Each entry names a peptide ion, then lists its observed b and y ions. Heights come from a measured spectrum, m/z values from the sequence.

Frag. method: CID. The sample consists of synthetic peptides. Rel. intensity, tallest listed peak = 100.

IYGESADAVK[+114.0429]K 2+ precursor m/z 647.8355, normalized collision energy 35
[277.155,24] (b2)
[334.176,10] (b3)
[389.251,27] (y2)
[416.730,4] (y7^2)
[463.219,13] (b4)
[481.251,1] (y8^2)
[488.319,13] (y3)
[509.762,43] (y9^2)
[550.251,2] (b5)
[559.356,25] (y4)
[591.293,62] (y10^2)
[621.288,7] (b6)
[674.383,32] (y5)
[736.315,11] (b7)
[745.420,25] (y6)
[807.352,3] (b8)
[832.452,63] (y7)
[906.420,12] (b9)
[961.495,9] (y8)
[1018.516,100] (y9)
[1148.558,20] (b10)
[1181.580,3] (y10)

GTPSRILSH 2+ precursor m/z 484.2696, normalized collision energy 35
[156.077,33] (y1)
[159.076,2] (b2)
[235.142,1] (y4^2)
[243.109,11] (y2)
[356.193,4] (y3)
[363.219,2] (b7^2)
[405.235,100] (y7^2)
[406.735,3] (b8^2)
[455.759,9] (y8^2)
[469.277,19] (y4)
[499.262,2] (b5)
[612.346,5] (b6)
[625.378,7] (y5)
[712.410,3] (y6)
[725.430,15] (b7)
[809.463,15] (y7)
[812.462,20] (b8)

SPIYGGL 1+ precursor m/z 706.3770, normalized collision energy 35
[246.145,4] (y3)
[298.176,54] (b3)
[409.208,88] (y4)
[461.239,100] (b4)
[518.261,84] (b5)
[522.292,21] (y5)
[575.282,58] (b6)
[619.345,10] (y6)

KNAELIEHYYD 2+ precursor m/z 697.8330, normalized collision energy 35
[243.145,4] (b2)
[297.108,10] (y2)
[314.182,3] (b3)
[363.640,3] (y5^2)
[399.721,1] (b7^2)
[443.225,4] (b4)
[460.171,11] (y3)
[468.251,57] (b8^2)
[476.724,4] (y7^2)
[541.245,19] (y8^2)
[549.783,100] (b9^2)
[556.309,10] (b5)
[576.764,3] (y9^2)
[597.230,23] (y4)
[631.314,64] (b10^2)
[669.393,36] (b6)
[726.273,24] (y5)
[798.436,24] (b7)
[839.357,20] (y6)
[935.495,56] (b8)
[952.441,14] (y7)
[1081.484,9] (y8)
[1098.558,30] (b9)
[1152.521,10] (y9)
[1266.564,27] (y10)

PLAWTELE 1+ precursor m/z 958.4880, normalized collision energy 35
[282.181,3] (b3)
[468.261,18] (b4)
[491.235,2] (y4)
[569.308,11] (b5)
[677.314,19] (y5)
[698.351,54] (b6)
[748.351,9] (y6)
[811.435,100] (b7)

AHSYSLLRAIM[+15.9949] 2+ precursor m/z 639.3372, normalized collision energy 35
[209.103,33] (b2)
[279.137,10] (y2)
[296.135,14] (b3)
[310.183,4] (y5^2)
[330.161,2] (b6^2)
[350.174,5] (y3)
[366.725,1] (y6^2)
[410.241,5] (y7^2)
[459.199,9] (b4)
[464.754,7] (b8^2)
[491.773,10] (y8^2)
[500.272,35] (b9^2)
[506.276,32] (y4)
[535.289,4] (y9^2)
[546.231,15] (b5)
[556.814,49] (b10^2)
[603.819,26] (y10^2)
[619.360,30] (y5)
[659.315,13] (b6)
[732.444,14] (y6)
[772.399,18] (b7)
[819.476,38] (y7)
[928.500,19] (b8)
[982.539,46] (y8)
[999.537,14] (b9)
[1069.571,100] (y9)
[1112.621,28] (b10)

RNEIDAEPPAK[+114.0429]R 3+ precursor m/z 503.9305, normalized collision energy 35
[293.177,3] (y4^2)
[341.703,100] (y5^2)
[350.175,1] (b6^2)
[400.194,3] (b3)
[406.225,2] (y6^2)
[414.696,5] (b7^2)
[441.743,3] (y7^2)
[463.222,2] (b8^2)
[488.294,1] (y3)
[513.278,3] (b4)
[585.347,14] (y4)
[628.305,9] (b5)
[682.399,22] (y5)
[699.342,8] (b6)
[828.385,30] (b7)

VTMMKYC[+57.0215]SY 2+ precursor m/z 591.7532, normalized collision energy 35
[182.081,14] (y1)
[201.123,18] (b2)
[269.113,24] (y2)
[332.164,8] (b3)
[426.175,5] (y6^2)
[429.144,8] (y3)
[457.700,2] (b7^2)
[463.204,23] (b4)
[491.695,81] (y7^2)
[501.216,61] (b8^2)
[542.219,11] (y8^2)
[720.302,34] (y5)
[754.363,7] (b6)
[851.343,44] (y6)
[914.393,30] (b7)
[982.383,100] (y7)
[1001.425,25] (b8)
[1083.431,9] (y8)

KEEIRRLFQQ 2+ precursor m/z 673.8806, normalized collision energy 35
[258.145,8] (b2)
[275.135,3] (y2)
[387.187,5] (b3)
[422.203,5] (y3)
[424.248,5] (y6^2)
[463.283,5] (b7^2)
[480.791,69] (y7^2)
[500.271,5] (b4)
[535.287,5] (y4)
[536.817,33] (b8^2)
[545.312,72] (y8^2)
[600.846,69] (b9^2)
[609.833,67] (y9^2)
[656.373,100] (b5)
[691.389,13] (y5)
[812.474,5] (b6)
[847.490,3] (y6)
[925.558,3] (b7)
[960.574,10] (y7)
[1072.626,13] (b8)
[1089.616,5] (y8)
[1200.685,23] (b9)

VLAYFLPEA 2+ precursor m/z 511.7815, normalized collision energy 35
[213.160,5] (b2)
[284.197,6] (b3)
[316.150,90] (y3)
[429.234,61] (y4)
[447.260,11] (b4)
[576.303,11] (y5)
[594.329,85] (b5)
[707.413,100] (b6)
[739.366,4] (y6)
[804.465,8] (b7)
[810.403,13] (y7)
[933.508,15] (b8)

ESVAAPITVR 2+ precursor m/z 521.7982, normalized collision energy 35
[274.187,1] (y2)
[293.190,2] (y5^2)
[316.150,3] (b3)
[375.235,5] (y3)
[387.187,4] (b4)
[413.761,4] (y8^2)
[458.225,7] (b5)
[585.372,100] (y5)
[656.409,16] (y6)
[727.446,15] (y7)
[826.515,3] (y8)

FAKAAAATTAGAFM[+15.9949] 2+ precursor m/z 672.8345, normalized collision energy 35
[313.122,73] (y2)
[347.208,7] (b3)
[384.159,10] (y3)
[418.245,11] (b4)
[441.180,36] (y4)
[481.259,5] (b11^2)
[489.282,39] (b5)
[512.217,39] (y5)
[516.777,8] (b12^2)
[560.319,59] (b6)
[563.782,12] (y12^2)
[590.311,17] (b13^2)
[599.300,5] (y13^2)
[613.265,75] (y6)
[631.356,90] (b7)
[714.313,100] (y7)
[732.404,58] (b8)
[785.350,50] (y8)
[833.452,31] (b9)
[856.387,49] (y9)
[904.489,54] (b10)
[927.424,10] (y10)
[961.510,22] (b11)
[998.461,16] (y11)
[1032.547,89] (b12)
[1126.556,6] (y12)
[1179.616,66] (b13)

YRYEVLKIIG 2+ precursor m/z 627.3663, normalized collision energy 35
[302.207,2] (y3)
[320.172,2] (b2)
[430.302,2] (y4)
[476.766,6] (b7^2)
[533.308,100] (b8^2)
[543.386,2] (y5)
[589.850,51] (b9^2)
[612.278,5] (b4)
[711.346,8] (b5)
[824.430,32] (b6)
[952.525,26] (b7)
[1065.609,3] (b8)

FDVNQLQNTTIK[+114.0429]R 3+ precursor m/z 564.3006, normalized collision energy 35
[175.119,2] (y1)
[263.103,11] (b2)
[316.198,2] (y4^2)
[362.171,4] (b3)
[366.722,2] (y5^2)
[417.257,12] (y2)
[423.743,7] (y6^2)
[476.214,3] (b4)
[487.773,8] (y7^2)
[530.341,21] (y3)
[544.315,100] (y8^2)
[604.273,10] (b5)
[608.344,5] (y9^2)
[631.389,17] (y4)
[665.365,26] (y10^2)
[714.900,28] (y11^2)
[717.357,8] (b6)
[732.436,11] (y5)
[758.891,7] (b12^2)
[772.413,9] (y12^2)
[845.415,6] (b7)
[846.479,10] (y6)
[959.458,2] (b8)
[974.538,1] (y7)